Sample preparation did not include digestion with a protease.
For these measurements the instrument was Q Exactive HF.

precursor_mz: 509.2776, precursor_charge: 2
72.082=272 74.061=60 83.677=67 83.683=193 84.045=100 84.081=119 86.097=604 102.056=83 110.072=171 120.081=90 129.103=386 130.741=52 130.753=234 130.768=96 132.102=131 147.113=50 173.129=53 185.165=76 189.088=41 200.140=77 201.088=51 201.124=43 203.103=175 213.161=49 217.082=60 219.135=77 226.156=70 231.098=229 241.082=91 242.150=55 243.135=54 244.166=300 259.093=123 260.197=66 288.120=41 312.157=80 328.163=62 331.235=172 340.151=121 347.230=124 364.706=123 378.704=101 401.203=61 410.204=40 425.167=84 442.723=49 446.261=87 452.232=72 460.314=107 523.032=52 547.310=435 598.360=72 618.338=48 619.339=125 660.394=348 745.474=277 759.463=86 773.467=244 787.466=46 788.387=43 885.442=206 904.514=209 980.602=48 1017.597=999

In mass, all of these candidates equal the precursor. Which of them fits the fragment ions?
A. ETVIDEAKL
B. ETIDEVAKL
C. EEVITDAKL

EEVITDAKL, option C.

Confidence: almost certain, 99%
Matched peaks:
86.097: L/I immonium
547.310: y5
660.394: y6
72.082: V immonium
231.098: a2
331.235: y3
132.102: y1
259.093: b2
340.151: b3-H2O
84.081: K-NH3 immonium
84.045: E-H2O immonium
241.082: b2-H2O
446.261: y4
759.463: y7
102.056: a1
260.197: y2
401.203: int(ITDA)
74.061: T immonium
288.120: int(TDA)